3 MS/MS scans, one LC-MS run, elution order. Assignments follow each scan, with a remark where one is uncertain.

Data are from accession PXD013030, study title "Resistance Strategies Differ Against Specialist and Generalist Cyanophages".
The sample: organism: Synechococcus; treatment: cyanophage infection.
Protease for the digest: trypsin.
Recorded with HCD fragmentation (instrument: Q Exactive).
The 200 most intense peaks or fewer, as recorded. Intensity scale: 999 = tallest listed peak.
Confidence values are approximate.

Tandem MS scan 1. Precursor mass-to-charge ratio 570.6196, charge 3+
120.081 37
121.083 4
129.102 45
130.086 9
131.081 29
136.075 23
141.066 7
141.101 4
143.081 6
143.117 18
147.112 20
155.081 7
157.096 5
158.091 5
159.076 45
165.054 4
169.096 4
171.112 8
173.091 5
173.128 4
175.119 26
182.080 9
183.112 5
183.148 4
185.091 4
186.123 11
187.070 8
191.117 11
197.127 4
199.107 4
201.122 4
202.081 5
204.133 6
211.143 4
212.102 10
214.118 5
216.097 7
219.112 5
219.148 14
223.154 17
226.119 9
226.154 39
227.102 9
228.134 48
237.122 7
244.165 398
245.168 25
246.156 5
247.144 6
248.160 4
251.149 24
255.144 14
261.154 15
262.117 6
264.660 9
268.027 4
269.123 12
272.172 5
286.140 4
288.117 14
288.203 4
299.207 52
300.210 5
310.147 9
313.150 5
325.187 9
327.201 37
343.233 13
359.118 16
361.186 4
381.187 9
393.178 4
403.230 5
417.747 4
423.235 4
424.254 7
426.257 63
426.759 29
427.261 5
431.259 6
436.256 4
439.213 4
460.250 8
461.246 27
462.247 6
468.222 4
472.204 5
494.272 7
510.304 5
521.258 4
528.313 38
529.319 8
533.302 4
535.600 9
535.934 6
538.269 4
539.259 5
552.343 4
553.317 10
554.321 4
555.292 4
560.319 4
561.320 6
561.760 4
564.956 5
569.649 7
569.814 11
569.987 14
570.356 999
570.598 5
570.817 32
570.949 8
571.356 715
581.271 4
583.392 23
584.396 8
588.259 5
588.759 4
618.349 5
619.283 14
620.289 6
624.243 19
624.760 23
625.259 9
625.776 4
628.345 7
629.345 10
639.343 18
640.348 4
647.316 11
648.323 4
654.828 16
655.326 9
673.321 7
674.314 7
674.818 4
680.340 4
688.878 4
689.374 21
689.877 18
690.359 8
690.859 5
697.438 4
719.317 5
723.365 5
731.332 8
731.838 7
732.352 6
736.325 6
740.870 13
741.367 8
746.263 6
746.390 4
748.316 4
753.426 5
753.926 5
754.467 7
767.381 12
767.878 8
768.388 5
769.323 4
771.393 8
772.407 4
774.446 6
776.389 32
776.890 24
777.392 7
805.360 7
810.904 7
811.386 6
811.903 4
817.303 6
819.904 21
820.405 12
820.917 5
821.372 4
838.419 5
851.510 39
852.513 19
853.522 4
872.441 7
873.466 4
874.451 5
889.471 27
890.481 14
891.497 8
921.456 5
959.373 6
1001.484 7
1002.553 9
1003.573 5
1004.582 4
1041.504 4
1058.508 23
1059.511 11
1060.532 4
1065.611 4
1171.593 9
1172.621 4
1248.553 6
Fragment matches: y1 +K at 147.112, y2 +G at 204.133, y3 +G at 261.154, y3^2 at 131.081, y5 +GL at 431.259, y6 +P at 528.313, y6^2 at 264.660, y8 +NT[Formyl] at 771.393, y9 +T at 872.441, y10 +E at 1001.484, y11 +G at 1058.508, y12 +I at 1171.593, y13^2 +H at 654.828, y15^2 +TA at 740.870, y16^2 +A at 776.389, y17^2 +S at 819.904, b2 +AS at 159.076, b6 at 539.259, y1-H2O at 129.102, y1-NH3 at 130.086, y2-H2O at 186.123, y7-H2O at 639.343, y15-NH3^2 at 732.352, y16-H2O^2 at 767.381, y17-H2O^2 at 810.904, y17-NH3^2 at 811.386, b2-H2O at 141.066, b3-H2O at 212.102, b4-H2O at 313.150, int(GLG) at 228.134, int(GET) at 288.117, int(TAH) at 310.147, int(PGLG) at 325.187, int(ATAH) at 381.187, int(TAHI) at 423.235, y6 13C at 529.319, y7-H2O 13C at 640.348, y13^2 13C at 655.326, y15^2 13C at 741.367, y16-H2O^2 13C at 767.878, y16^2 13C at 776.890, y16^2 13C2 at 777.392, y17^2 13C at 820.405, y11 13C at 1059.511
Possible sequences: {"ASATAHIGETNT[Formyl]PGLGGK": "85%"}
Formula: C71H116N22O27; Mass error: -0.6 ppm; Precursor neutral mass: 1708.837 Da

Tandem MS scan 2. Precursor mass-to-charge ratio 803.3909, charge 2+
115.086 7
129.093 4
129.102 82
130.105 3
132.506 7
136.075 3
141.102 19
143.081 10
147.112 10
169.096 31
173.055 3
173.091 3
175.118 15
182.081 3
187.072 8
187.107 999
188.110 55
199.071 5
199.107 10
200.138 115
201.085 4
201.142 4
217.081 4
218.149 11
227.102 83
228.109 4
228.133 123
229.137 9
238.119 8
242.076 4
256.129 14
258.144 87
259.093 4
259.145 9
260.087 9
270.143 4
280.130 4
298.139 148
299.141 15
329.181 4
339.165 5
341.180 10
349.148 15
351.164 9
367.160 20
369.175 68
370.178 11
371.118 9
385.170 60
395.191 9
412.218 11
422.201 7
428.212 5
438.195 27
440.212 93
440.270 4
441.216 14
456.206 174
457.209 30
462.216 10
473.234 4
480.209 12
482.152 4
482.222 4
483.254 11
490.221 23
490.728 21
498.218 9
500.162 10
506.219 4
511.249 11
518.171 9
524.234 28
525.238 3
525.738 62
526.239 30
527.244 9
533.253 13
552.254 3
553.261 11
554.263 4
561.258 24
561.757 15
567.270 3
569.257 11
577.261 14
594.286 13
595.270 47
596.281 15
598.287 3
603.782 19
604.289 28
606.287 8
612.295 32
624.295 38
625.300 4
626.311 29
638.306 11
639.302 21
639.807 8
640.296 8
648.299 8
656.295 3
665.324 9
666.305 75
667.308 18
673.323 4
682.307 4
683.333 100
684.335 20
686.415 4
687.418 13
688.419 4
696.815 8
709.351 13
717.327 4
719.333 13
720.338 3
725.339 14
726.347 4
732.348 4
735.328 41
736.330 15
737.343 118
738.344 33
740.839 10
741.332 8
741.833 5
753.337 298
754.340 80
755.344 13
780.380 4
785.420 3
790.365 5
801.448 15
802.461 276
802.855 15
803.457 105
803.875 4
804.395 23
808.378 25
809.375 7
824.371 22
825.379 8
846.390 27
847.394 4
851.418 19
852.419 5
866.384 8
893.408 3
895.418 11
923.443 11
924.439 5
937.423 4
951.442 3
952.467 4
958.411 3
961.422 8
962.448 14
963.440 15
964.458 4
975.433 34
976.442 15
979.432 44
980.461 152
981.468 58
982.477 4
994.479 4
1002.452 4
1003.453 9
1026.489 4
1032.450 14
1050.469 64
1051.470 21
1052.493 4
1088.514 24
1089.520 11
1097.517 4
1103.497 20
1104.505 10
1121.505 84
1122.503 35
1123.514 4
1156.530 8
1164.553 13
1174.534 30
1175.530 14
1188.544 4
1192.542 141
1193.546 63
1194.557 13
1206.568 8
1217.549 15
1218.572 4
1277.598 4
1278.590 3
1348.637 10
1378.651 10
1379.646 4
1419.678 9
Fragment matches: y2 +PA at 187.107, y3 +A at 258.144, y4 +A at 329.181, y7 +PEA at 626.311, y10 +PAE at 923.443, y11 +A at 994.479, y15 at 1378.651, b2 +[Carbamidomethyl]-VA at 228.133, b5 +PGT at 483.254, b6 +E at 612.295, b7 +A at 683.333, b8 +P at 780.380, b9 +A at 851.418, b10 +E at 980.461, b12 +PE at 1206.568, b13 +A at 1277.598, b14 +A at 1348.637, b15 +A at 1419.678, y2-H2O at 169.096, y6-H2O at 511.249, y8-H2O at 737.343, y9-H2O at 808.378, b6-H2O at 594.286, b7-H2O at 665.324, b10-H2O at 962.448, b12-H2O at 1188.544, a1 at 129.102, a2 at 200.138, a10 at 952.467, int(AA-CO) at 115.086, int(AA) at 143.081, int(EA-CO) at 173.091, int(EP-CO) at 199.107, int(EA) at 201.085, int(EP) at 227.102, int(PGT-H2O) at 238.119, int(PGT) at 256.129, int(EAP-H2O) at 280.130, int(EAP) at 298.139, int(EAPA) at 369.175, int(PGTE) at 385.170, int(PAEP) at 395.191, int(PEAAA) at 440.212, int(PGTEA) at 456.206, int(PAEPE) at 524.234, int(PGTEAP) at 553.261, int(PAEPEA) at 595.270, a1 13C at 130.105, y2 13C at 188.110, a2 13C at 201.142, b2 13C at 229.137, y3 13C at 259.145, int(EAP) 13C at 299.141, int(EAPA) 13C at 370.178, int(PEAAA) 13C at 441.216, int(PGTEA) 13C at 457.209, int(PAEPE) 13C at 525.238, int(PGTEAP) 13C at 554.263, b7 13C at 684.335, y8-H2O 13C at 738.344, y9-H2O 13C at 809.375, b9 13C at 852.419, y10 13C at 924.439, b10 13C at 981.468, b10 13C2 at 982.477, b13 13C at 1278.590, y15 13C at 1379.646
Possible sequences: {"[Carbamidomethyl]-VAPGTEAPAEPEAAAPA": "65%"}
Precursor neutral mass: 1604.767 Da

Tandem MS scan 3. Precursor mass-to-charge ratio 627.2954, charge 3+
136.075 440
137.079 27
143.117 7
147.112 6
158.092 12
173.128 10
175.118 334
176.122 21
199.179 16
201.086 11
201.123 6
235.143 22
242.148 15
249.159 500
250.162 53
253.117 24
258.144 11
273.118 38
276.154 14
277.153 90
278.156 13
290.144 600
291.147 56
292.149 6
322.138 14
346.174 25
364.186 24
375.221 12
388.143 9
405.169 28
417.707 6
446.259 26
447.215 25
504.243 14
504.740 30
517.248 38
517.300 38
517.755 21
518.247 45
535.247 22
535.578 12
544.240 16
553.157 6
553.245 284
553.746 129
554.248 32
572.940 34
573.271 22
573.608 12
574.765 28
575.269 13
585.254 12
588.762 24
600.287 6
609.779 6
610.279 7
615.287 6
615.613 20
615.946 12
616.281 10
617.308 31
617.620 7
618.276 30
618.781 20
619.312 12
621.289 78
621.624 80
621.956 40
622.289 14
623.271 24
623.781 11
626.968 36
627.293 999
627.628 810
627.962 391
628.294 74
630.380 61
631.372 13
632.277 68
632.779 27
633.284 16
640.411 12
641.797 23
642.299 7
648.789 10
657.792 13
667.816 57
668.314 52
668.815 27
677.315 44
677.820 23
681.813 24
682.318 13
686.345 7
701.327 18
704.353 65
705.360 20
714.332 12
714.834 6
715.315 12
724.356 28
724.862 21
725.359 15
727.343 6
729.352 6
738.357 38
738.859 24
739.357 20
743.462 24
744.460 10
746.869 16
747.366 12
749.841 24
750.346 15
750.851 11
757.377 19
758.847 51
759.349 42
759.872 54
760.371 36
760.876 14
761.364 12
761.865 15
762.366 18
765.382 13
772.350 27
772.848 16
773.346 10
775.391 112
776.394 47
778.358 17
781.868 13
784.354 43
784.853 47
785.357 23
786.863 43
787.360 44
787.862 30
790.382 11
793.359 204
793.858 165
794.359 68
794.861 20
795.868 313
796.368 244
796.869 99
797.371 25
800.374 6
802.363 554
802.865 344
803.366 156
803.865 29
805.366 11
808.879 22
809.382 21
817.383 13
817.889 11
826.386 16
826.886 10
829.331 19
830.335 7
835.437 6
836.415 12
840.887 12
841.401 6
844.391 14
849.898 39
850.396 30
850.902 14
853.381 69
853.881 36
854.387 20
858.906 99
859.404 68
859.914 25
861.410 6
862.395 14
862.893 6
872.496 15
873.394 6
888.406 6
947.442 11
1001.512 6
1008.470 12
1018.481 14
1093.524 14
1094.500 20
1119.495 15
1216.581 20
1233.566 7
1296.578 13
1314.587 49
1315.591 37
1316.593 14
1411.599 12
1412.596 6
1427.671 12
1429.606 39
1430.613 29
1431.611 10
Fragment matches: none made
Possible sequences: no confident match
Precursor neutral mass: 1878.864 Da